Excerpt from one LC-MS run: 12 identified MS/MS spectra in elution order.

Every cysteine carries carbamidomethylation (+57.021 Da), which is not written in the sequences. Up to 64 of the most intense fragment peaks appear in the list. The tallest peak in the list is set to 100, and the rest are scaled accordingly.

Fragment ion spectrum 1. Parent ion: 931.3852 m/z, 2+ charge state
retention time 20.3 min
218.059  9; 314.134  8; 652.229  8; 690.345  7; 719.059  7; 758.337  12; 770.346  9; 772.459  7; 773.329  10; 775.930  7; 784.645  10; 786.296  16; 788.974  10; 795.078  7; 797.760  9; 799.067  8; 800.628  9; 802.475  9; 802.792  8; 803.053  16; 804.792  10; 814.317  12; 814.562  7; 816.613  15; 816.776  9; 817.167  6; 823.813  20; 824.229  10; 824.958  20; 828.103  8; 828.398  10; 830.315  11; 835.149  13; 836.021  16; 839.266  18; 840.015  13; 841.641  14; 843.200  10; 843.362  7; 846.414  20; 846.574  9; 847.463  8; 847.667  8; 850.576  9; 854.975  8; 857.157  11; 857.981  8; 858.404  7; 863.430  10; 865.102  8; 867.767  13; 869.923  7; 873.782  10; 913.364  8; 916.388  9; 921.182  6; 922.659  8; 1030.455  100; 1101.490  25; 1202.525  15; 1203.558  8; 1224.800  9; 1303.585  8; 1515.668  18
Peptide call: GCEPDTTAPSGQNENER, probability 90%
Mods: only the fixed ones | Matched intensity: 24%
Explained peaks:
| m/z | ion |
|---|---|
| 1030.46 | y9 |
| 1101.49 | y10 |
| 1515.67 | y14 |
| 758.34 | y14^2+ |
| 218.06 | b2 |
| 314.13 | int PDT |
| 1303.59 | y12 |

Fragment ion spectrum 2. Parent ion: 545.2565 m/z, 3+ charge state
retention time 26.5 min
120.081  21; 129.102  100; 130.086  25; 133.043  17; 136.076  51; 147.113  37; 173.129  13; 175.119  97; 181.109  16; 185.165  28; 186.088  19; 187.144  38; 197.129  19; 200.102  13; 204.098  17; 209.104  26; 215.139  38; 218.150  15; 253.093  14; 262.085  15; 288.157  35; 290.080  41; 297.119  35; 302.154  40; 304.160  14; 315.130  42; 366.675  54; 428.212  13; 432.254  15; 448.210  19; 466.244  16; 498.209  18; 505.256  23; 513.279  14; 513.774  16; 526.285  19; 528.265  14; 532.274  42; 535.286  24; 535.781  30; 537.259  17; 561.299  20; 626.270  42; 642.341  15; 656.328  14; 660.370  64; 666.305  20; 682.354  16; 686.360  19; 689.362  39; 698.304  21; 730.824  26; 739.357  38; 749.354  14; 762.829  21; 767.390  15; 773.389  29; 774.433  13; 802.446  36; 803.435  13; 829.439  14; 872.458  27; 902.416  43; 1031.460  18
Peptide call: HALGSHEYIQYCR, probability 99%
Mods: only the fixed ones | Matched intensity: 28%
Explained peaks:
| m/z | ion |
|---|---|
| 175.12 | y1 |
| 366.68 | b7^2+ |
| 136.08 | Y immonium |
| 902.42 | y6 |
| 626.27 | y4 |
| 302.15 | b6^2+ |
| 739.36 | y5 |
| 209.10 | b2 |
| 448.21 | b8^2+ |
| 498.21 | y3 |
| 1031.46 | y7 |
| 133.04 | C(cam) immonium |
| 466.24 | b5 |
| 181.11 | a2 |

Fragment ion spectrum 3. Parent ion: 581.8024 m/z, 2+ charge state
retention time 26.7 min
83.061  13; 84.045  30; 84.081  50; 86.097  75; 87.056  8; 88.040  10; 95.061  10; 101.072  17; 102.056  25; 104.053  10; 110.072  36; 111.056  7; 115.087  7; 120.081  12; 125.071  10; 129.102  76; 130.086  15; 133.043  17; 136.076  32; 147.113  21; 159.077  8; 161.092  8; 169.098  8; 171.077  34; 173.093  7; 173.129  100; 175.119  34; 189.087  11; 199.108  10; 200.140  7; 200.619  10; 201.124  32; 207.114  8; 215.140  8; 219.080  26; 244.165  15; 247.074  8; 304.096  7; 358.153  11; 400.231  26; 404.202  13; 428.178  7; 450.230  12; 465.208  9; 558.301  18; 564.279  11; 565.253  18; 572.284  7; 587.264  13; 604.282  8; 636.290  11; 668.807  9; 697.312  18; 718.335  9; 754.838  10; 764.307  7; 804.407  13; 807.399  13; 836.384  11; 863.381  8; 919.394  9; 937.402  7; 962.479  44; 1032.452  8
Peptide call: TVSASSTGDLPK, probability 90%
Mods: none | Matched intensity: 39%
Explained peaks:
| m/z | ion |
|---|---|
| 173.13 | a2 |
| 129.10 | y1-H2O |
| 86.10 | L/I immonium |
| 84.08 | K-NH3 immonium |
| 962.48 | y10 |
| 201.12 | b2 |
| 147.11 | y1 |
| 130.09 | y1-NH3 |
| 244.17 | y2 |
| 804.41 | y8 |
| 88.04 | D immonium |

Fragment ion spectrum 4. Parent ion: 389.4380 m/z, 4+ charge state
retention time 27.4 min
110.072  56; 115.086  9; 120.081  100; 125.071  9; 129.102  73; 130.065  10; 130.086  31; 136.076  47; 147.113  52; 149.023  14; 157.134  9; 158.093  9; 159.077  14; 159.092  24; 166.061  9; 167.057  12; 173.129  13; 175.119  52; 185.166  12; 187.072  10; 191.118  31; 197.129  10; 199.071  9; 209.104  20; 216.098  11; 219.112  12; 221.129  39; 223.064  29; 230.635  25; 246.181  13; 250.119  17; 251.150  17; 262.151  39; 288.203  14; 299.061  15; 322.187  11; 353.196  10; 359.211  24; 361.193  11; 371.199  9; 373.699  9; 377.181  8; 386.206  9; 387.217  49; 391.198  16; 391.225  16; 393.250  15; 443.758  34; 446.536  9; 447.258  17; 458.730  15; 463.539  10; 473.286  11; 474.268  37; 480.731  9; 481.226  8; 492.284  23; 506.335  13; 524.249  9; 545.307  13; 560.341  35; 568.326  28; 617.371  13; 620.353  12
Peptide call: ISQEHLADHFDSR, probability 99%
Mods: none | Matched intensity: 23%
Explained peaks:
| m/z | ion |
|---|---|
| 120.08 | F immonium |
| 110.07 | H immonium |
| 175.12 | y1 |
| 262.15 | y2 |
| 173.13 | a2 |
| 322.19 | int HLA |
| 158.09 | y1-NH3 |
| 480.73 | y8^2+ |
| 524.25 | y4 |
| 481.23 | y12^3+ |
| 377.18 | y3 |

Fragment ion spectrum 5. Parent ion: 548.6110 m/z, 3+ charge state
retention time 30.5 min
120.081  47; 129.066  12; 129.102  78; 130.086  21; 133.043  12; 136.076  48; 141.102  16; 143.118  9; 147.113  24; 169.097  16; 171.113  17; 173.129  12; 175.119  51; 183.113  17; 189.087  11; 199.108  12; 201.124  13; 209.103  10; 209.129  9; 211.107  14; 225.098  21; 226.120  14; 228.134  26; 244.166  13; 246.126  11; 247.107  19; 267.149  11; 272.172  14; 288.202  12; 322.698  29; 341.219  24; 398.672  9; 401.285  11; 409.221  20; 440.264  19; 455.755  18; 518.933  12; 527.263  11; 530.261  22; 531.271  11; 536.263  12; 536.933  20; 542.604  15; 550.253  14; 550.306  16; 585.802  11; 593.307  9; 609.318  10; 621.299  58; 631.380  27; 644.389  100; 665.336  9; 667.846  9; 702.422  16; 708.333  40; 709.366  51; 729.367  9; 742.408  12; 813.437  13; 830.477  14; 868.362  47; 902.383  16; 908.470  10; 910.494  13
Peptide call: QYQEHQQATELLR, probability 99%
Mods: none | Matched intensity: 17%
Explained peaks:
| m/z | ion |
|---|---|
| 175.12 | y1 |
| 136.08 | Y immonium |
| 631.38 | y5 |
| 702.42 | y6 |
| 542.60 | p-H2O^3+ |
| 830.48 | y7 |
| 813.44 | y7-NH3 |
| 288.20 | y2 |
| 401.29 | y3 |
| 398.67 | b6-H2O^2+ |
| 667.85 | y11-H2O^2+ |

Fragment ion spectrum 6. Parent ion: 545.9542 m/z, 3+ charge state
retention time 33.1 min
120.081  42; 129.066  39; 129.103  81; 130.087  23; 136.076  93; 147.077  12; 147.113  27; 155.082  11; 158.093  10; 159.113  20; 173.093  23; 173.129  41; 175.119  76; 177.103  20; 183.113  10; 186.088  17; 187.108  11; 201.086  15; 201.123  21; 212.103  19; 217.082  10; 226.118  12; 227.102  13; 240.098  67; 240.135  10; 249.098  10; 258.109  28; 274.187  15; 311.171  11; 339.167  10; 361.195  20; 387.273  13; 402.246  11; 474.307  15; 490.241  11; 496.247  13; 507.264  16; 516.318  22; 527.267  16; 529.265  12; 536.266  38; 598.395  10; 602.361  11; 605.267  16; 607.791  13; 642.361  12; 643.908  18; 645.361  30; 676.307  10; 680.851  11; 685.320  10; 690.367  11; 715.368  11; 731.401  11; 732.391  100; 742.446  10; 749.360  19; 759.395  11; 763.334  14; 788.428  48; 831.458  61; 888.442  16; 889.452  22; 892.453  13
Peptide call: GTPHDQLVGEQTVVR, probability 90%
Mods: none | Matched intensity: 14%
Explained peaks:
| m/z | ion |
|---|---|
| 175.12 | y1 |
| 788.43 | y7 |
| 749.36 | b7 |
| 474.31 | y4 |
| 274.19 | y2 |
| 731.40 | y6 |
| 602.36 | y5 |
| 158.09 | y1-NH3 |

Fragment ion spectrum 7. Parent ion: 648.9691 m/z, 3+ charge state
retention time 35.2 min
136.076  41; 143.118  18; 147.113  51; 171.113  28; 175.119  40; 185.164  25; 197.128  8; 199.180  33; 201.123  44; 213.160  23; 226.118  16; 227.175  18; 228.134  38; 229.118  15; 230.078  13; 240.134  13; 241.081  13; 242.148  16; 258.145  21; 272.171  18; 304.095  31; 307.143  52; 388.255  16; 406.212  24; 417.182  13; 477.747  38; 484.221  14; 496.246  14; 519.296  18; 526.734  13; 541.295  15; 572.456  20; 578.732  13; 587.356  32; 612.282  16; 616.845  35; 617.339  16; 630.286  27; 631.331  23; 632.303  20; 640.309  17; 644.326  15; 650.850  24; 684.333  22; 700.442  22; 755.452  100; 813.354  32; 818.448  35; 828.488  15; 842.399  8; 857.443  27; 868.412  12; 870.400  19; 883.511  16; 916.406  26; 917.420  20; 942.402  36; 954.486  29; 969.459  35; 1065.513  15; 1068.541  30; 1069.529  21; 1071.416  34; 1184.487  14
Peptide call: IGAQSHGDNSCGIEIVCK, probability 99%
Mods: only the fixed ones | Matched intensity: 20%
Explained peaks:
| m/z | ion |
|---|---|
| 307.14 | y2 |
| 147.11 | y1 |
| 818.45 | y7 |
| 171.11 | b2 |
| 916.41 | y17^2+ |
| 406.21 | y3 |
| 143.12 | a2 |
| 519.30 | y4 |
| 242.15 | b3 |
| 1065.51 | y9 |
| 484.22 | b10^2+ |
| 1184.49 | b12 |

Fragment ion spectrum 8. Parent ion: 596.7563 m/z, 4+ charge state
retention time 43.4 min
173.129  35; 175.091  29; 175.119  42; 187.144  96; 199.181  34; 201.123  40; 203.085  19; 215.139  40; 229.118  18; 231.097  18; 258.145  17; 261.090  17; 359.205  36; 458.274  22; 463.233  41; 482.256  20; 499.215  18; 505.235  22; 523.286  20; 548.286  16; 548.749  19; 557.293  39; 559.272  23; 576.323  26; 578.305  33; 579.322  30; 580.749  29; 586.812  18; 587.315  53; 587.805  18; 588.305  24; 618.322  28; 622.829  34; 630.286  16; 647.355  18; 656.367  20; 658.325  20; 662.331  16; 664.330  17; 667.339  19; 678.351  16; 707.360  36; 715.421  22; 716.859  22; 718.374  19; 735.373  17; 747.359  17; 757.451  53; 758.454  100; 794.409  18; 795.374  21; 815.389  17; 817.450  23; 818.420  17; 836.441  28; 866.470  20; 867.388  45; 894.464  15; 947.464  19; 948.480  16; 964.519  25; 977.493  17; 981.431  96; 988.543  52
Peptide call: VTWYCCGPTVYDASHM[Oxidation]GHAR, probability 90%
Mods: oxidation on M16 | Matched intensity: 14%
Explained peaks:
| m/z | ion |
|---|---|
| 175.12 | y1 |
| 201.12 | b2 |
| 359.21 | a3 |
| 173.13 | a2 |
| 580.75 | y10^2+ |
| 548.75 | y10-CH4SO^2+ |
| 499.22 | y9^2+ |
| 747.36 | y7-CH4SO |
| 630.29 | y11^2+ |

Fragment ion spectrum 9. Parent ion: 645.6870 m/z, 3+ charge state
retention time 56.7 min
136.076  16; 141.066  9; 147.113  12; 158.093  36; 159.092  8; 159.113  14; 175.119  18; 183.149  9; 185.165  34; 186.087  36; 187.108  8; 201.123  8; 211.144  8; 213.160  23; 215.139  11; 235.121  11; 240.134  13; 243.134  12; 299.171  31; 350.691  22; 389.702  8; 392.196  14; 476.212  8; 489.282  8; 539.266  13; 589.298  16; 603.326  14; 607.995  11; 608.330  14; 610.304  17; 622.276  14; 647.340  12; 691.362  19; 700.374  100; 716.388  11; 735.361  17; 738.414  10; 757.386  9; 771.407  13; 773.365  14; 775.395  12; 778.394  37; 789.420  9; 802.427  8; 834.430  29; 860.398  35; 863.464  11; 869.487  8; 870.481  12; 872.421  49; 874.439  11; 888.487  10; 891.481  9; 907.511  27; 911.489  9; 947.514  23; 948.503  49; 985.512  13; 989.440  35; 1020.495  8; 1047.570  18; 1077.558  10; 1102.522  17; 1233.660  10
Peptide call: IPTYNISVVGLSGTEKEK, probability 99%
Mods: none | Matched intensity: 27%
Explained peaks:
| m/z | ion |
|---|---|
| 948.50 | y9 |
| 778.39 | y7 |
| 691.36 | y6 |
| 1047.57 | y10 |
| 136.08 | Y immonium |
| 589.30 | b5 |
| 608.33 | y12-H2O^2+ |
| 771.41 | b7-H2O |
| 147.11 | y1 |
| 870.48 | b8-H2O |
| 608.00 | y17^3+ |
| 874.44 | y8-NH3 |
| 888.49 | b8 |
| 1233.66 | y12 |
| 911.49 | y17^2+ |
| 183.15 | a2 |
| 891.48 | y8 |
| 789.42 | b7 |
| 389.70 | y7^2+ |
| 476.21 | int PTYN |
| 211.14 | b2 |
Likely interfering peptide: NALESYAFNMK (2+, m/z 644.31): b2 186.09, b3 299.17, y3 392.20, y4 539.27, y5 610.30, y6 773.37, y7 860.40, y8 989.44, y9 1102.52

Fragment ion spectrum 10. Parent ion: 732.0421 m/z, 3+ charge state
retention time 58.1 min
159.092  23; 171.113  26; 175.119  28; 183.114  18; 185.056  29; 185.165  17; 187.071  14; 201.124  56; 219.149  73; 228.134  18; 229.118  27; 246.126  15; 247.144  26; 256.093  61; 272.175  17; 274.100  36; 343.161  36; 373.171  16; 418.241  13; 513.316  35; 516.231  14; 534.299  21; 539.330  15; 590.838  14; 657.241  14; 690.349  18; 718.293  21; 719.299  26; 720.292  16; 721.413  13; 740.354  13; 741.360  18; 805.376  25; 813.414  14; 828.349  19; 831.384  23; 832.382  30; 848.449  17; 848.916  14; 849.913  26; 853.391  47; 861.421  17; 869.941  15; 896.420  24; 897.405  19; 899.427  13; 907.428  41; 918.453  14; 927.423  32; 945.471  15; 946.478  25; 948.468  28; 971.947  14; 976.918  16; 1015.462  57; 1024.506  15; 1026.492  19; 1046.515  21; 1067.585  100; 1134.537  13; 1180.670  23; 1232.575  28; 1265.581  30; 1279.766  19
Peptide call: GGIDINTCNQNGLNALHLAAK, probability 90%
Mods: only the fixed ones | Matched intensity: 11%
Explained peaks:
| m/z | ion |
|---|---|
| 201.12 | y2-NH3 |
| 343.16 | b4 |
| 228.13 | b3 |
| 861.42 | y16-NH3^2+ |
| 869.94 | y16^2+ |
| 1024.51 | b20^2+ |
| 539.33 | y5 |

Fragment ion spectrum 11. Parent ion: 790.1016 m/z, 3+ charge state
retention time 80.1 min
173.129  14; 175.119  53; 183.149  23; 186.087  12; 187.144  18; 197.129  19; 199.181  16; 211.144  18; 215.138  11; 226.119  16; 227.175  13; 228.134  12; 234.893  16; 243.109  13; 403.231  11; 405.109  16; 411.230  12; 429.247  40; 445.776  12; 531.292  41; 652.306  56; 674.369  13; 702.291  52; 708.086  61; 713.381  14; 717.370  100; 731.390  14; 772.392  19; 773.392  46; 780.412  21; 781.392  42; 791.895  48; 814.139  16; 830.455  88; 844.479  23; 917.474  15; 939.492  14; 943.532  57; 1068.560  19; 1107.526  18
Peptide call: VKTSTVDLPIENQLLWQIDR, probability 90%
Mods: none | Matched intensity: 37%
Explained peaks:
| m/z | ion |
|---|---|
| 717.37 | y5 |
| 830.46 | y6 |
| 943.53 | y7 |
| 175.12 | y1 |
| 531.29 | y4 |
| 844.48 | b8 |
| 211.14 | b2-NH3 |
| 731.39 | b7 |
| 713.38 | b13^2+ |
| 403.23 | y3 |

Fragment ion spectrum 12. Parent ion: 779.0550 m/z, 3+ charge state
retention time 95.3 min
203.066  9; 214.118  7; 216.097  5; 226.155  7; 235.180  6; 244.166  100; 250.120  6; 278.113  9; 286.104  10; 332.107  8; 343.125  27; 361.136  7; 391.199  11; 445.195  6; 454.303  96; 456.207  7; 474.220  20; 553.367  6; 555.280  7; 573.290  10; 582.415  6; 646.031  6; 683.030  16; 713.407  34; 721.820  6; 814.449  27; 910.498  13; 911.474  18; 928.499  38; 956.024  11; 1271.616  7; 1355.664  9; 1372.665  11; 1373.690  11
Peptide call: DSTGLVNYLTDDLNTCVPLPK, probability 99%
Mods: only the fixed ones | Matched intensity: 87%
Explained peaks:
| m/z | ion |
|---|---|
| 244.17 | y2 |
| 454.30 | y4 |
| 928.50 | y8 |
| 713.41 | y6 |
| 343.13 | b4-H2O |
| 814.45 | y7 |
| 474.22 | b5 |
| 911.47 | y8-NH3 |
| 1372.67 | y12 |
| 391.20 | int NYL |
| 573.29 | b6 |
| 286.10 | b3-H2O |
| 278.11 | int NY |
| 1355.66 | y12-NH3 |
| 203.07 | b2 |
| 332.11 | int TDD |
| 226.16 | y2-H2O |
| 1271.62 | y11 |
| 456.21 | b5-H2O |
| 214.12 | int VN |
| 555.28 | b6-H2O |
| 361.14 | b4 |
| 553.37 | y5 |
| 445.20 | int LTDD |
| 250.12 | int NY-CO |
| 216.10 | int NT |

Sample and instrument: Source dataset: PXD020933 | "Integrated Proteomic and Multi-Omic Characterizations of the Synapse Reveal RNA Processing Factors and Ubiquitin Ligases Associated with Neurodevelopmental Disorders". Species in the dataset: Homo sapiens and Mus musculus. The study maps the composition of the excitatory synapse by proteomics of postsynaptic density (PSD) preparations from human iPSC-derived induced neurons and third-trimester fetal human cortex. It also maps the interactors of the neurodevelopmental disorder proteins CUL3 and DDX3X by immunoprecipitation from adult mouse cortex, with IgG as control. PSD fractionation (sucrose/Triton/deoxycholate) or antibody immunoprecipitation from cortex lysate; SDS-PAGE, gel slices trypsin-digested, peptides extracted, stage-tip desalting; nanoLC (EASY-nLC1200) on Q Exactive Plus Orbitrap. Protein digestion was performed with trypsin. Fragmentation = HCD.